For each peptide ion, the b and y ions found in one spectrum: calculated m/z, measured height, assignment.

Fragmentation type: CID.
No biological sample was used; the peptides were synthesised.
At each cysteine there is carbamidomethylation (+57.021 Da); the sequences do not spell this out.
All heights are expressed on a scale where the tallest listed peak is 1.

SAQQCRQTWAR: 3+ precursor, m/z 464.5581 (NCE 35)
159.076  0.17 b2
175.119  0.02 y1
246.156  0.06 y2
287.135  0.04 b3
366.166  0.07 b6²⁺
409.225  0.16 y6²⁺
415.194  0.06 b4
430.196  0.11 b7²⁺
432.235  0.14 y3
480.719  0.11 b8²⁺
489.240  0.25 y7²⁺
533.283  0.08 y4
553.270  0.76 y8²⁺
573.759  0.05 b9²⁺
575.224  0.04 b5
609.278  0.08 b10²⁺
617.299  1.00 y9²⁺
652.817  0.03 y10²⁺
661.342  0.07 y5

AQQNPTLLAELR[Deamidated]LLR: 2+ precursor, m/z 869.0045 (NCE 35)
288.203  0.13 y2
328.162  0.10 b3
401.287  0.26 y3
442.204  0.25 b4
539.257  0.04 b5
558.372  0.25 y4
640.305  0.12 b6
668.865  0.04 b12²⁺
671.456  0.21 y5
705.427  0.03 y12²⁺
725.407  0.03 b13²⁺
753.389  0.30 b7
769.457  0.49 y13²⁺
781.949  0.05 b14²⁺
800.499  0.44 y6
833.486  0.05 y14²⁺
871.536  0.01 y7
937.510  0.19 b9
984.620  0.90 y8
1066.553  0.14 b10
1097.704  0.23 y9
1179.637  0.18 b11
1198.752  0.10 y10
1295.805  1.00 y11
1336.722  0.21 b12
1409.848  0.23 y12
1449.806  0.10 b13
1537.906  0.13 y13
1562.890  0.21 b14

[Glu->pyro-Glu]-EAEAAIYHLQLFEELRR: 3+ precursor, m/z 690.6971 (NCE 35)
312.119  0.09 b3
383.156  0.21 b4
454.193  0.20 b5
481.775  0.01 y7²⁺
545.804  0.03 y8²⁺
567.277  0.03 b6
602.346  0.10 y9²⁺
670.875  0.29 y10²⁺
752.407  1.00 y11²⁺
808.949  0.69 y12²⁺
844.468  0.41 y13²⁺
867.400  0.02 b8
879.986  0.14 y14²⁺
948.486  0.03 b16²⁺

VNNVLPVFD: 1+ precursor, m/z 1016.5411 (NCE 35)
328.162  0.03 b3
427.230  0.01 b4
477.234  1.00 y4
540.314  0.21 b5
590.318  0.26 y5
637.367  0.02 b6
689.387  0.03 y6
736.435  0.36 b7
803.430  0.04 y7
883.504  0.49 b8

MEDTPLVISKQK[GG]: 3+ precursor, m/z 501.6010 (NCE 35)
259.158  0.01 y3²⁺
261.090  0.28 b2
302.674  0.08 y4²⁺
359.216  0.50 y5²⁺
376.117  0.03 b3
389.214  0.08 y2
408.751  0.17 y6²⁺
465.293  0.03 y7²⁺
477.165  0.08 b4
513.819  0.06 y8²⁺
517.309  0.27 y3
557.794  0.03 b10²⁺
564.343  0.11 y9²⁺
574.218  0.07 b5
604.341  1.00 y4
621.856  0.80 y10²⁺
686.378  0.30 y11²⁺
687.302  0.67 b6
717.425  0.61 y5
786.370  0.59 b7
816.494  0.09 y6
899.454  0.05 b8

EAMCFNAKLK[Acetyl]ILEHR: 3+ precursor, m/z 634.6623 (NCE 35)
201.087  0.03 b2
277.656  0.05 y4²⁺
312.178  0.14 y2
332.127  0.02 b3
334.198  0.07 y5²⁺
419.251  0.07 y6²⁺
441.220  0.17 y3
475.793  0.04 y7²⁺
492.158  0.05 b4
533.246  0.03 b9²⁺
539.840  0.19 y8²⁺
554.305  0.42 y4
575.359  0.19 y9²⁺
618.299  0.10 b10²⁺
632.380  0.07 y10²⁺
667.389  0.30 y5
674.841  0.03 b11²⁺
705.914  1.00 y11²⁺
731.383  0.05 b12²⁺
753.269  0.02 b6
785.930  0.86 y12²⁺
795.905  0.02 b13²⁺
824.307  0.03 b7
837.494  0.13 y6
851.450  0.47 y13²⁺
864.434  0.07 b14²⁺
886.969  0.03 y14²⁺
950.578  0.07 y7
952.402  0.03 b8
1065.486  0.08 b9

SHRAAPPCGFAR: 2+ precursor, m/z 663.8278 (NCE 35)
225.098  0.12 b2
246.156  0.03 y2
310.667  0.03 b6²⁺
354.168  0.03 y6²⁺
359.193  0.03 b7²⁺
381.199  0.24 b3
393.224  0.02 y3
402.695  0.02 y7²⁺
438.213  0.02 y8²⁺
439.208  0.03 b8²⁺
450.246  0.07 y4
452.236  0.11 b4
467.719  0.08 b9²⁺
473.732  0.04 y9²⁺
523.274  0.48 b5
541.253  0.22 b10²⁺
551.782  0.33 y10²⁺
576.772  0.26 b11²⁺
610.277  0.60 y5
620.326  0.21 b6
707.329  0.07 y6
717.379  0.03 b7
804.382  1.00 y7
875.419  0.36 y8
877.410  0.05 b8
934.431  0.07 b9
946.456  0.71 y9
1081.500  0.08 b10
1102.557  0.02 y10
1152.537  0.20 b11

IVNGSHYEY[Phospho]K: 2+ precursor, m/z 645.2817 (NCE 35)
213.160  0.06 b2
327.203  0.04 b3
384.224  0.02 b4
390.142  0.54 y2
410.157  0.02 y5²⁺
453.673  0.04 y6²⁺
471.256  0.02 b5
482.184  0.04 y7²⁺
519.185  0.07 y3
539.206  1.00 y8²⁺
572.229  0.02 b9²⁺
588.740  0.39 y9²⁺
608.315  0.08 b6
682.248  0.17 y4
771.378  0.07 b7
819.307  0.18 y5
900.421  0.43 b8
906.339  0.11 y6
963.361  0.24 y7
1077.404  0.45 y8
1143.451  0.09 b9
1176.472  0.03 y9

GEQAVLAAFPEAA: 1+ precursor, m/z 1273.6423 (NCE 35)
534.256  0.02 y5
598.320  0.01 b6
605.293  0.02 y6
669.357  0.08 b7
676.330  0.02 y7
740.394  0.21 b8
789.414  0.02 y8
887.462  1.00 b9
888.483  0.05 y9
984.515  0.02 b10
1113.557  0.03 b11
1184.595  0.28 b12

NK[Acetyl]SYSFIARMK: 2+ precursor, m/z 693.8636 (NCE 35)
278.153  0.03 y2
285.156  0.44 b2
372.188  0.10 b3
385.179  0.02 b6²⁺
426.742  0.03 y7²⁺
434.254  0.17 y3
441.721  0.02 b7²⁺
477.240  0.02 b8²⁺
505.292  0.34 y4
508.273  0.03 y8²⁺
535.251  0.02 b4
551.789  0.10 y9²⁺
555.291  0.20 b9²⁺
618.376  0.23 y5
620.811  0.09 b10²⁺
622.283  0.06 b5
636.842  0.30 y10²⁺
765.444  0.22 y6
769.352  0.02 b6
852.476  0.42 y7
882.436  0.05 b7
953.473  0.03 b8
1015.539  0.41 y8
1102.571  1.00 y9
1109.574  0.12 b9
1240.614  0.20 b10